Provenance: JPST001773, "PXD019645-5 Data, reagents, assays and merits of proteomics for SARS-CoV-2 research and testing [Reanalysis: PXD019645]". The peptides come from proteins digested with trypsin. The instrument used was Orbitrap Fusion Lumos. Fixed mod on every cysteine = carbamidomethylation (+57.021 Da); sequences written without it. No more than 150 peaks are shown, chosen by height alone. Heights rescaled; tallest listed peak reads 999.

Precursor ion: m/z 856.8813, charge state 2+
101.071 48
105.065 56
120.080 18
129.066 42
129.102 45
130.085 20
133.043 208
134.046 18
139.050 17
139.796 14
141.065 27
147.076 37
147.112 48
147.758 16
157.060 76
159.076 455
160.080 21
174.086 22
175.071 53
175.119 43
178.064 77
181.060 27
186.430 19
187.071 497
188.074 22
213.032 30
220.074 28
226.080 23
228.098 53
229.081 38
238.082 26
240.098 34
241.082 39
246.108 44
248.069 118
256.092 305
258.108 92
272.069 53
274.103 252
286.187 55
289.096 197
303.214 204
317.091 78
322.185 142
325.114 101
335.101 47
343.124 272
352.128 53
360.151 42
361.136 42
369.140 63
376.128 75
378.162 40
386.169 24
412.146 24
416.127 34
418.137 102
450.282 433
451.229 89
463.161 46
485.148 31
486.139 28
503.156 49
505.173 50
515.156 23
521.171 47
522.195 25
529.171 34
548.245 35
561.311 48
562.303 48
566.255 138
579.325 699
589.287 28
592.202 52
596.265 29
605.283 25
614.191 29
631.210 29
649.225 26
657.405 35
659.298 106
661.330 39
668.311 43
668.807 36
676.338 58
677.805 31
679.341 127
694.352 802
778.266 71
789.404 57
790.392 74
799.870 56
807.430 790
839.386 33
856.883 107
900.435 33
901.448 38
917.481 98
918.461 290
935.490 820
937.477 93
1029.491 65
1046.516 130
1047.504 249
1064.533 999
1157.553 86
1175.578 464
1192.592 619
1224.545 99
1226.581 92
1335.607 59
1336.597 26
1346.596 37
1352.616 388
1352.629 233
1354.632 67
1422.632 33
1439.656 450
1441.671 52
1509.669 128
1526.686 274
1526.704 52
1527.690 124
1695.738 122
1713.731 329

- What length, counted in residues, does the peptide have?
  Residues: 14.

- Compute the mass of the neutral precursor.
  1711.748 Da, which is the difference m/z − 1.00728 multiplied by 2.

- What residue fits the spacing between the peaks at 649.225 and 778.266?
  The residue mass of glutamate (E) is 129.043, which matches the gap of 129.041.

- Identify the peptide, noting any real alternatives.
  DASSCQEQLDEFRK
P(correct): 99%

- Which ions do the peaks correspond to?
  immonium Q 101.071
immonium F 120.080
y1-H2O 129.102
y1-NH3 130.085
immonium C(cam) 133.043
immonium C(cam) M+1 134.046
internal SS-CO 147.076
y1 147.112
internal SS-H2O 157.060
a2 159.076
a2 M+1 160.080
internal SS 175.071
b2 187.071
b2 M+1 188.074
internal SC-CO 220.074
internal QE-H2O 240.098
a3 246.108
internal SC 248.069
b3-H2O 256.092
internal QE 258.108
b3 274.103
y2-NH3 286.187
internal CQ 289.096
y2 303.214
internal SSC-H2O 317.091
internal SSC 335.101
b4-H2O 343.124
b4 361.136
internal SCQ 376.128
internal QEQ 386.169
internal CQE 418.137
y3 450.282
internal SSCQ 463.161
b5-H2O 503.156
internal SCQE 505.173
b5 521.171
internal DEFR 548.245
y4-H2O 561.311
y4-NH3 562.303
y4 579.325
b6-H2O 631.210
b6 649.225
y5-H2O 676.338
y5 694.352
b7 778.266
y6 807.430
prec++ 856.883
y7-H2O 917.481
y7-NH3 918.461
y7 935.490
y8-H2O 1046.516
y8-NH3 1047.504
y8 1064.533
y9-NH3 1175.578
y9 1192.592
y10-NH3 1335.607
y10 1352.629
y11-NH3 1422.632
y11 1439.656
y12-NH3 1509.669
y12 1526.686
y12 M+1 1527.690